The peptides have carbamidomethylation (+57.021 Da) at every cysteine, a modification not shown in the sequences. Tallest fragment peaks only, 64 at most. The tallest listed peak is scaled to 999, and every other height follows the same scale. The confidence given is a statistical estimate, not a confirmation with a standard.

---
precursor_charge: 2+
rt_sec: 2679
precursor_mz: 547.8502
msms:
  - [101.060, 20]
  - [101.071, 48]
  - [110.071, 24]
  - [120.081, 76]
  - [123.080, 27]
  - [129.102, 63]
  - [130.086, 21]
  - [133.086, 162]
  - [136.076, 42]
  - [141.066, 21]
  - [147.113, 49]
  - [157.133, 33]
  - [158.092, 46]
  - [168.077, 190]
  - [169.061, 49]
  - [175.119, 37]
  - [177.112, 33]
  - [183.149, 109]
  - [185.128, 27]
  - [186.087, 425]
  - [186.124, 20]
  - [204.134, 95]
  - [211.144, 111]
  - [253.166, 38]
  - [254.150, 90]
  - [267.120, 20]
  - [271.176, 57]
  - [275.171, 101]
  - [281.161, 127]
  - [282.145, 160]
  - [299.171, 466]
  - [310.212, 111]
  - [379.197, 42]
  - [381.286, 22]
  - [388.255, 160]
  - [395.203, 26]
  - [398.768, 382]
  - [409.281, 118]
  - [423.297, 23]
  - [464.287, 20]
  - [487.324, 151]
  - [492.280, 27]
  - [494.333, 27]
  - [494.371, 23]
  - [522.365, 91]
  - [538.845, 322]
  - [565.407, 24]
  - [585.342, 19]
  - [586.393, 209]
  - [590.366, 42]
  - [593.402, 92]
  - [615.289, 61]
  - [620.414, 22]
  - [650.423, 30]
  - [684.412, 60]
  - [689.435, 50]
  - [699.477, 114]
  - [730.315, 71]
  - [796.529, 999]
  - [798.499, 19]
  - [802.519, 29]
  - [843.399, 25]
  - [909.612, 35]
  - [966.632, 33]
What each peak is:
147.11  y1
204.13  y2
275.17  y3
388.26  y4
487.32  y5
586.39  y6
699.48  y7
796.53  y8
398.77  y8^2
909.61  y9
966.63  y10
186.09  b2
299.17  b3
129.10  y1-H2O
130.09  y1-NH3
186.12  y2-H2O
168.08  b2-H2O
169.06  b2-NH3
281.16  b3-H2O
282.15  b3-NH3
379.20  b4-NH3
492.28  b5-NH3
590.37  b6-H2O
689.44  b7-H2O
802.52  b8-H2O
101.07  a1
158.09  a2
271.18  a3
538.85  parent-H2O^2
157.13  int LA-CO
183.15  int IP-CO
185.13  int LA
211.14  int IP
310.21  int PLV
409.28  int PLVV
423.30  int IPLV
522.37  int PLVVL
593.40  int PLVVLA
Leading candidate: QGIPLVVLAGK 99%
PTMs: none
Elemental formula: C51H91N13O13
Calculated mass: 1093.6859 Da
Precursor error: -0.1 ppm
Source protein: Aconitate hydratase (acnA, A0ABY3H1X5)
Organism: Streptomyces albidoflavus
Specificity: one end was not made by the enzyme
Residues whose order the peaks leave open: none

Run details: Digest: trypsin. The peptide ions were fragmented by HCD; the mass spectrometer was Orbitrap Exploris 480.